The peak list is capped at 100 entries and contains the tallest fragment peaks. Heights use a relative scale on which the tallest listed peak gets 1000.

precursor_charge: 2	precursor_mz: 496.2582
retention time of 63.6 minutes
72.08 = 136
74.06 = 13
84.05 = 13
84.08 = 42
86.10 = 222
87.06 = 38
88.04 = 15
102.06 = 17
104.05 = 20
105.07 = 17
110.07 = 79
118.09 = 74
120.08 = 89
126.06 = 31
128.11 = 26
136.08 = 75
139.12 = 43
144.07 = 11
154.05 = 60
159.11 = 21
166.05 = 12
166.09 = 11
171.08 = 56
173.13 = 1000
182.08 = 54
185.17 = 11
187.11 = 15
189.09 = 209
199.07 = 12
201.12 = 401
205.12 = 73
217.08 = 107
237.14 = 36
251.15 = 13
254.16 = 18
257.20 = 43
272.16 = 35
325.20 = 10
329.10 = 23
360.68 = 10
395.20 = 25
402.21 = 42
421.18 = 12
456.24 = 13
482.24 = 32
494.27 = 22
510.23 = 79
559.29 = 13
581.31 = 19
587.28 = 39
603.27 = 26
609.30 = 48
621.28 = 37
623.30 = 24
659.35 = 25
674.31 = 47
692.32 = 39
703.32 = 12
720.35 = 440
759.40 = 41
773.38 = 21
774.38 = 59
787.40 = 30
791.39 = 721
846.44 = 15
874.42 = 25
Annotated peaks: immonium V (72.08), immonium L/I (86.10), immonium M (104.05), y1 (118.09), a2 (173.13), y2-H2O (187.11), b2 (201.12), y2 (205.12), internal-PR (254.16), b3 (272.16), internal-APR (325.20), y6++ (360.68), internal-APRM (456.24), internal-PRMMS (603.27), y5 (623.30), y6-NH3 (703.32), y6 (720.35), a7 (759.40), y7-H2O (773.38), b7 (787.40), y7 (791.39), a8 (846.44), b8 (874.42)
Best match: SIAPRMMSV (prob. 99%)
Explained intensity: 66%
Bonds covered: 5 of 8
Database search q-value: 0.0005
From protein: DNA-directed RNA polymerase II subunit RPB2 (POLR2B, P30876)
Order not shown by the fragments: S1-I2, R5-M7

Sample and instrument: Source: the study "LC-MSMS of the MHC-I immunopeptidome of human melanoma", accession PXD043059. Source organism: Homo sapiens. Sample details: extract: MHC class I immunoprecipitated peptides. The peptides were measured without protease digestion. The data come from orbitrap.